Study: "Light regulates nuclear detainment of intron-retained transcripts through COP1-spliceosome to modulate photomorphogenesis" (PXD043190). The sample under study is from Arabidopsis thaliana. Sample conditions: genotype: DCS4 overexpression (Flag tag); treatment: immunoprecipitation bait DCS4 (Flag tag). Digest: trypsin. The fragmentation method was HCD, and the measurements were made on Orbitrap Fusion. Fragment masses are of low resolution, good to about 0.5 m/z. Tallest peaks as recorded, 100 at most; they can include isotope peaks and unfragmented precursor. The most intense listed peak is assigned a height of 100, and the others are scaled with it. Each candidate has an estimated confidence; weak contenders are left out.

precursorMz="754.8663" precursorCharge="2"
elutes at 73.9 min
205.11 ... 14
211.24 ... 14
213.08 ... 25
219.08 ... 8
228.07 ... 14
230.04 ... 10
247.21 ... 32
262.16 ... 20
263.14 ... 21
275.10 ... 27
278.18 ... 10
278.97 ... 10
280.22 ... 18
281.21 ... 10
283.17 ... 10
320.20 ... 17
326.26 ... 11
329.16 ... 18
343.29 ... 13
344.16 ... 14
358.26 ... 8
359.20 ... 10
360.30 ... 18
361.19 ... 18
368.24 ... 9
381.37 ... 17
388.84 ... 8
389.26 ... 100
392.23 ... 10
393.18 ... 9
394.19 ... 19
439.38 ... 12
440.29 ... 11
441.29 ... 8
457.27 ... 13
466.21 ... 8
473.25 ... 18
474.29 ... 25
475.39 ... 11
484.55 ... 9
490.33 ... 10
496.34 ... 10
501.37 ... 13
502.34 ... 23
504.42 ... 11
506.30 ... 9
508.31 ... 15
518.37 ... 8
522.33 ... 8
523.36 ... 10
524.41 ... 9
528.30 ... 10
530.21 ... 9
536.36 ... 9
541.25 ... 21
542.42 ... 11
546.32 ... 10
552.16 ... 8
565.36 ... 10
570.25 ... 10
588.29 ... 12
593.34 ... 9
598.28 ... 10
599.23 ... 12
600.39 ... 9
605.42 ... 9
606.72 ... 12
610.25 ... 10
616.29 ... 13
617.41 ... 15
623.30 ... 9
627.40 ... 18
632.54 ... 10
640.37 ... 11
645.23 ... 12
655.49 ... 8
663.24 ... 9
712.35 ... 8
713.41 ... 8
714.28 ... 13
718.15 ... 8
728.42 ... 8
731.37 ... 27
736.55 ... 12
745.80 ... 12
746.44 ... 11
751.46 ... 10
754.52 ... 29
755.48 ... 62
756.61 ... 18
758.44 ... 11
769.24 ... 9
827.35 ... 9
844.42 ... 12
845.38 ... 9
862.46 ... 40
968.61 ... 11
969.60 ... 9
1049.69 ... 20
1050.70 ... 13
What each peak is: 280.22: y2+ | 394.19: y4+ | 541.25: y5+ | 751.46: y7+ | 213.08: b2+ | 326.26: b3+ | 528.30: b5+ | 758.44: b7+ | 968.61: b9+ | 745.80: prec-H2O++
Plausible peptides: {"IVLDSDDPLFGGFN": 0.90}
Error: -0.9 ppm
Share of listed intensity explained: 10%
Residues the ladder does not order: I1-V2, D4-S5, P8-L9, F13-N14